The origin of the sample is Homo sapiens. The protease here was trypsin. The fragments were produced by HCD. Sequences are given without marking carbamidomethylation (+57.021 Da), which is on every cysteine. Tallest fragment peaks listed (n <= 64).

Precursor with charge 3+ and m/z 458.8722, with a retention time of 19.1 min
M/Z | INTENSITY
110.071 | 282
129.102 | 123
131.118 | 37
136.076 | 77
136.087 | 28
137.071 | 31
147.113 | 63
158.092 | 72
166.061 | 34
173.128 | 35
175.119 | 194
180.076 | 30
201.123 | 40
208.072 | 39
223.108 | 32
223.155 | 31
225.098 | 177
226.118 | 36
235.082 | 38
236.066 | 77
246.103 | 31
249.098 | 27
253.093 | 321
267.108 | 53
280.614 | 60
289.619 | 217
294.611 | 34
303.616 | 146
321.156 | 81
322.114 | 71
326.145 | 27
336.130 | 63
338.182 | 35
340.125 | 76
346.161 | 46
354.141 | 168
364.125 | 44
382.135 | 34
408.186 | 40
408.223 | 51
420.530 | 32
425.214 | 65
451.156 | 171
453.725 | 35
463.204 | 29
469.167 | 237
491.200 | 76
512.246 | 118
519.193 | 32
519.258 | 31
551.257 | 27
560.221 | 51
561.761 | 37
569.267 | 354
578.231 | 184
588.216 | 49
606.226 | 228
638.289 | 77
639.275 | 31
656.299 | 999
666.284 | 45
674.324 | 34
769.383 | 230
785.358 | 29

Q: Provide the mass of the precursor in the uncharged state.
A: It is 1373.595 Da, since (m/z − 1.00728) × 3 gives that value.

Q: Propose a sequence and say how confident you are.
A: {"DHSEHLSGSSYR": "high, 99%"}

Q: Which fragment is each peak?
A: {"H immonium": 110.071, "Y immonium": 136.076, "y1-NH3": 158.092, "internal-LS-CO": 173.128, "y1": 175.119, "internal-LS": 201.123, "a2": 225.098, "b2-H2O": 235.082, "internal-EH-H2O": 249.098, "b2": 253.093, "internal-EH": 267.108, "b5-H2O++": 294.611, "b5++": 303.616, "y2-NH3": 321.156, "b3-H2O": 322.114, "internal-HSE-H2O": 336.130, "y2": 338.182, "b3": 340.125, "internal-HSE": 354.141, "y3-NH3": 408.186, "y11+++": 420.530, "y3": 425.214, "b4-H2O": 451.156, "y8++": 453.725, "b4": 469.167, "internal-HSEH": 491.200, "y4": 512.246, "y5-H2O": 551.257, "y10++": 561.761, "y5": 569.267, "a5": 578.231, "b5-H2O": 588.216, "b5": 606.226, "y6-H2O": 638.289, "y6-NH3": 639.275, "y6": 656.299, "y7": 769.383}